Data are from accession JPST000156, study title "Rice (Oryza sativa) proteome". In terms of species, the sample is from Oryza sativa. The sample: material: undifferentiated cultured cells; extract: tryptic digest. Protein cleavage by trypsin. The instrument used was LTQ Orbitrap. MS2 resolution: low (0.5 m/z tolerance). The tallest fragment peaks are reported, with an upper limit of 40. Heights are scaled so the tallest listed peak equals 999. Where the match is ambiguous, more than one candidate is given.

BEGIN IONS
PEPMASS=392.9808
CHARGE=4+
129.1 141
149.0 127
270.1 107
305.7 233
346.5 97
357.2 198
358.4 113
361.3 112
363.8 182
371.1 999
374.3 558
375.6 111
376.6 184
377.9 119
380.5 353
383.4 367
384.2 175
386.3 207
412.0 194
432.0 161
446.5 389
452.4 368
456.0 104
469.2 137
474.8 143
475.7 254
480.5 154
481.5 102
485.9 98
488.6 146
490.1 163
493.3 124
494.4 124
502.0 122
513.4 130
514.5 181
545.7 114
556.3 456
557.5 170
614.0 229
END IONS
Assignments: y3 (357.2) | y4 (513.4) | y6^2 (374.3) | y7^2 (432.0) | y8^2 (488.6) | y10^2 (614.0) | y11^3 (452.4) | b7^2 (412.0) | y1-18 (129.1) | b8^2 or b4 (480.5)
Plausible peptides:
* TLKHNIDHPRPIK (confidence 99%)
Modifications: none
Chemical formula: C70H117N23O18
Calculated monoisotopic mass: 1567.8947 Da
Matched intensity: 27%
Cleavages seen: 7 of 12
Residues whose order the peaks leave open: T1-L2, H4-N5, H8-P9, P11-K13